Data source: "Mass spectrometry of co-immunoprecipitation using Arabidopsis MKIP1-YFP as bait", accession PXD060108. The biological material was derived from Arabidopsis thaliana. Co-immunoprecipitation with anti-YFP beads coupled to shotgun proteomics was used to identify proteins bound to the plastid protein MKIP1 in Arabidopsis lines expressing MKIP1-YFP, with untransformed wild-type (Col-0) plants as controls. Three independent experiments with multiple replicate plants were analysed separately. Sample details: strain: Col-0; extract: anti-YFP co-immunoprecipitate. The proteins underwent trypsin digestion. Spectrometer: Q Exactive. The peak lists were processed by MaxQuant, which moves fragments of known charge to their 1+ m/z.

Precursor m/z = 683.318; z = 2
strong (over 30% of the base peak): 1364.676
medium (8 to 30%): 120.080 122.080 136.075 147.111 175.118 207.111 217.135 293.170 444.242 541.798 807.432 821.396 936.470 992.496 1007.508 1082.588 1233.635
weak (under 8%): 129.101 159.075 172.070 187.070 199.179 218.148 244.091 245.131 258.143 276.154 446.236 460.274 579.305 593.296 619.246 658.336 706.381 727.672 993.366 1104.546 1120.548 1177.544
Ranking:
* DAGDAETIFAEAR (near certain)
Molecular formula: C57H88N16O23
Explained intensity: 26%
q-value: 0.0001
Measured neutral mass: 1364.621 Da
Order not shown by the fragments: D1-A2, A10-A12
Assignments:
120.080 → immonium F
159.075 → a2
175.118 → y1
187.070 → b2
244.091 → b3
446.236 → y4
593.296 → y5
706.381 → y6
807.432 → y7
936.470 → y8
1007.508 → y9